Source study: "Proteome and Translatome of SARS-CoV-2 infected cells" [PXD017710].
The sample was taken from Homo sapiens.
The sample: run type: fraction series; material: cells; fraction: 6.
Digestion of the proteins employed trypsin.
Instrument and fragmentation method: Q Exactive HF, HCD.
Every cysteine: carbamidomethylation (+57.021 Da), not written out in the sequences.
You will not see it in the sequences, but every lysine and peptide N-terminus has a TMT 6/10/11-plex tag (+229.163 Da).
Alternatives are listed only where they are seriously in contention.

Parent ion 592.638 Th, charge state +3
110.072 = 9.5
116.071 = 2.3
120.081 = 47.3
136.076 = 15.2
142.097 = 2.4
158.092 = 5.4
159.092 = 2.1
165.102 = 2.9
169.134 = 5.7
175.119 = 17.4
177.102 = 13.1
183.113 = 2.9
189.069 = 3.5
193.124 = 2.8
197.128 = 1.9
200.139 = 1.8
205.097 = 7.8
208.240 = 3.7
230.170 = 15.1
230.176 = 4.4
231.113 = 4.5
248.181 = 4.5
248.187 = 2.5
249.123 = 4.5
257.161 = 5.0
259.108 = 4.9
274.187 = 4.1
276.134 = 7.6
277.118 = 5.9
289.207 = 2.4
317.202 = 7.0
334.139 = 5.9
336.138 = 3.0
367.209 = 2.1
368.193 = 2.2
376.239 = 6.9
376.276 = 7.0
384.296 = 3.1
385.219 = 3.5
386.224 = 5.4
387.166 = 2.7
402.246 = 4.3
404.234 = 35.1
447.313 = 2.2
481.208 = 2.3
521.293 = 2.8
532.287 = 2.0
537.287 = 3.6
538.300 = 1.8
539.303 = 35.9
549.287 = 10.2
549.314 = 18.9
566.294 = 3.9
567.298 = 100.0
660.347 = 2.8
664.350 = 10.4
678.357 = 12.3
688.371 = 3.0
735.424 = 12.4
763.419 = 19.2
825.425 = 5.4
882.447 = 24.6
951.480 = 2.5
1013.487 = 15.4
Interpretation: SSYPVMGFEFQVR
Probability: 99%
Not ruled out: nothing close
Explained intensity: 86%
Bond coverage: 12 of 12
Protein: WD repeat and FYVE domain-containing protein 1 (WDFY1, Q8IWB7)
Location: 330-342
Organism: Homo sapiens
Order taken from the database: none
Fragment matches:
- F immonium, 120.081
- Y immonium, 136.076
- y1-NH3, 158.092
- internal PV-CO, 169.134
- y1, 175.119
- internal GF-CO, 177.102
- internal MG, 189.069
- internal PV, 197.128
- internal GF, 205.097
- cleaved tag, 230.170
- internal FE-CO, 249.123
- y2-NH3, 257.161
- internal FE-H2O, 259.108
- y2, 274.187
- internal FQ, 276.134
- internal FE, 277.118
- a1, 289.207
- b1, 317.202
- internal GFE, 334.139
- internal MGF, 336.138
- a2, 376.239
- y3-NH3, 385.219
- b2-H2O, 386.224
- y3, 402.246
- b2, 404.234
- internal GFEF, 481.208
- y4-NH3, 532.287
- a3, 539.303
- b3-H2O, 549.287
- y4, 549.314
- b3, 567.298
- y5-H2O, 660.347
- b4, 664.350
- y5, 678.357
- a5, 735.424
- b5, 763.419
- y6, 825.425
- y7, 882.447
- b7, 951.480
- y8, 1013.487